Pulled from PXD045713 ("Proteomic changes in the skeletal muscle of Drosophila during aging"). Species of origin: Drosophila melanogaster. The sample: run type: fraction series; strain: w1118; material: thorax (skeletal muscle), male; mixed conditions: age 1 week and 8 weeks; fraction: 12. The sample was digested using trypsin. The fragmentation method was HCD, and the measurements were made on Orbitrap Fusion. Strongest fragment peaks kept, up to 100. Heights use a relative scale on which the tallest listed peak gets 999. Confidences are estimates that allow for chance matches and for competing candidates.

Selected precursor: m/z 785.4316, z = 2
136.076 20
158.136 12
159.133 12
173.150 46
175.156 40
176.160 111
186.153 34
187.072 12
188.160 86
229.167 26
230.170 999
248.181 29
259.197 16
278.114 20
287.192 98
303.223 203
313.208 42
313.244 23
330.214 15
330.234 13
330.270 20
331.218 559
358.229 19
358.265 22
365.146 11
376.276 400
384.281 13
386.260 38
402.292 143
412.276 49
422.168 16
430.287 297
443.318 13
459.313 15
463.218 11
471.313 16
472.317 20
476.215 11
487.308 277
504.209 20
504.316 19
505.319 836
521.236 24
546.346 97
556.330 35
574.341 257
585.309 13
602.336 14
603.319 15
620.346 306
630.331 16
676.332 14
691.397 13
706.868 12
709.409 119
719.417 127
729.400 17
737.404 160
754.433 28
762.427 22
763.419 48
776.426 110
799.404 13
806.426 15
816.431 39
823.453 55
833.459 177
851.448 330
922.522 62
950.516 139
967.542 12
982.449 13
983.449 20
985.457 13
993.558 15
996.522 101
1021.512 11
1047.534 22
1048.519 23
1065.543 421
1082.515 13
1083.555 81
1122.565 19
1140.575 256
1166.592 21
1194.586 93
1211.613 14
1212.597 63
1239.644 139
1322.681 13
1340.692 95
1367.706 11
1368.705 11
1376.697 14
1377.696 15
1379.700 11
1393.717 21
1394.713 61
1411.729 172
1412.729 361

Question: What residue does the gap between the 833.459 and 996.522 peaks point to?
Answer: They sit 163.063 apart, and that matches tyrosine (Y) (residue mass 163.063).

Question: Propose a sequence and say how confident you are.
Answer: {"(+229.16)-TVGSYNVDEK(+229.16)": 0.99}

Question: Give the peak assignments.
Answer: 136.076: imm Y | 230.170: whole tag | 278.114: internal YN | 303.223: a1 | 331.218: b1 | 358.265: y1-H2O | 365.146: internal SYN | 376.276: y1 | 402.292: a2 | 412.276: b2-H2O | 422.168: internal GSYN | 430.287: b2 | 459.313: a3 | 487.308: b3 | 505.319: y2 | 546.346: a4 | 556.330: b4-H2O | 574.341: b4 | 602.336: y3-H2O | 603.319: y3-NH3 | 620.346: y3 | 709.409: a5 | 719.417: y4 | 737.404: b5 | 776.426: precursor-H2O++ | 816.431: y5-NH3 | 823.453: a6 | 833.459: y5 | 851.448: b6 | 922.522: a7 | 950.516: b7 | 996.522: y6 | 1047.534: b8-H2O | 1048.519: b8-NH3 | 1065.543: b8 | 1083.555: y7 | 1122.565: y8-H2O | 1140.575: y8 | 1166.592: a9 | 1194.586: b9 | 1239.644: y9

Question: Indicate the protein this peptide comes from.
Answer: UV excision repair protein RAD23 (Rad23, Q9XZE0), residues 57 to 66.

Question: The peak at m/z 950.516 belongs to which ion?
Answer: m/z 950.516 is identified as b7, representing the first 7 residues (TVGSYNV), charge 1+.

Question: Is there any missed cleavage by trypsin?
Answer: It has none.

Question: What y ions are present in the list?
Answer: y1, y2, y3, y4, y5, y6, y7, y8 and y9.